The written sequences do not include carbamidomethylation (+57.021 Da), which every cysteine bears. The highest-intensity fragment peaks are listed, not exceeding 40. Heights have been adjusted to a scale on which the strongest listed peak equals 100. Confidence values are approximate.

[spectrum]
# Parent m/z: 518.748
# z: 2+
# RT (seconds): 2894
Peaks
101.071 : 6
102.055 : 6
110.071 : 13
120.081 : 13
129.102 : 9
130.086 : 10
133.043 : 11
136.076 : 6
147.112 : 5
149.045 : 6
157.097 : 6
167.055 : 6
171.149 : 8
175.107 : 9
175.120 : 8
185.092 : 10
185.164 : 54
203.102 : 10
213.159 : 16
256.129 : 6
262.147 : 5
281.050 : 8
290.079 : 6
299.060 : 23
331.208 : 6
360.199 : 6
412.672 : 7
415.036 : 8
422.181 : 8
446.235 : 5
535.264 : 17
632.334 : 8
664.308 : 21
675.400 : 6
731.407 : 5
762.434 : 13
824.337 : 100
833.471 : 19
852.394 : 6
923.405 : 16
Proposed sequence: IVCELCSR
Probability: 0.99
Calculated mass: 1035.4841 Da
Protein's organism: Rhizobium johnstonii
Matched peaks: imm E (102.055), imm C(cam) (133.043), y1 (175.120), a2 (185.164), b2 (213.159), y2 (262.147), int. CE (290.079), y6++ (412.672), y3 (422.181), y4 (535.264), y5 (664.308), y6 (824.337), y7 (923.405)

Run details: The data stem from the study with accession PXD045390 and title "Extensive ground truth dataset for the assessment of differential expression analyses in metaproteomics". The proteins had been digested by trypsin. MS instrument: Orbitrap Exploris 480 | fragmentation: HCD.